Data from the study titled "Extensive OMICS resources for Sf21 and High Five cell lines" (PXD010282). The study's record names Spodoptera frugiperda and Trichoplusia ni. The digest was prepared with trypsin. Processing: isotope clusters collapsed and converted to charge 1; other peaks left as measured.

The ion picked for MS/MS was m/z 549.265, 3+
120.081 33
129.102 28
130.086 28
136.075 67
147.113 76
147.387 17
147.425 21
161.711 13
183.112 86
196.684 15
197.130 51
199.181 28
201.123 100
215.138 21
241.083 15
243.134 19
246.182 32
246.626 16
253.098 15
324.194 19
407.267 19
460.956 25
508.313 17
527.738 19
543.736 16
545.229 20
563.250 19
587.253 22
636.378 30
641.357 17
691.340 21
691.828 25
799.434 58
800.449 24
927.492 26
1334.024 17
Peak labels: 147.113 y1, 136.075 Imm-Y, 799.434 y6, 120.081 Imm-F, 636.378 y5, 129.102 y1-H2O, 130.086 y1-NH3, 927.492 y7, 215.138 a2, 407.267 y3, 243.134 b2, 508.313 y4
Hits: {"ELMSEEQYQTFLK": "99%"}
Modifications: none | Theoretical neutral mass: 1644.7705 Da | Bonds covered: 7 of 12 | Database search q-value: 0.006 | Taxon: Trichoplusia ni | Precursor neutral mass: 1644.773 Da | Order taken from the database: E1-L2, M3-E6, F11-L12